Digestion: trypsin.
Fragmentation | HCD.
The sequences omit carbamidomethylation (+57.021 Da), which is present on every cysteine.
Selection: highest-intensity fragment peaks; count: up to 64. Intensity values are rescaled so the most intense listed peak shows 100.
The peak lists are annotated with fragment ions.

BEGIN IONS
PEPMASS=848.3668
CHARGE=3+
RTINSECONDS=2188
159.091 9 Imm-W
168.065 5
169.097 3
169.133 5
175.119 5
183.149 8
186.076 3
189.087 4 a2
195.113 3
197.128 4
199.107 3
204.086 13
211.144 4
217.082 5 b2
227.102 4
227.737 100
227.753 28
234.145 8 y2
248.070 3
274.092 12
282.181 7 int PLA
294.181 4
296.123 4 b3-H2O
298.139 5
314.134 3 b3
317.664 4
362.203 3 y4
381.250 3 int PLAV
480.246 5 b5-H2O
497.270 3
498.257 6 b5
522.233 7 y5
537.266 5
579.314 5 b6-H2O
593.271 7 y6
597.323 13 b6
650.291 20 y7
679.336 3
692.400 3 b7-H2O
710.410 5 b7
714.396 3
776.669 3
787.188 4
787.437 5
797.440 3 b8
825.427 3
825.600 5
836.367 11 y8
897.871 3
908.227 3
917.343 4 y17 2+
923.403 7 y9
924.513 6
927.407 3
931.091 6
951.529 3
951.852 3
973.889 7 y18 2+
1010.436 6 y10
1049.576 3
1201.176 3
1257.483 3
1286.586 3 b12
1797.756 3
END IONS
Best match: SEPLAVLSCEEASCSSWGACGASK, 99%
Mods: only the fixed ones
Molecular formula: C103H163N29O40S3
Calculated mass: 2542.0774 Da
Explained intensity: 35%
Bonds covered: 15 of 23
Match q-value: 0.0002
Order not shown by the fragments: S1-E2, L4-A5, C9-A12, S13-C14, G21-A22, S23-K24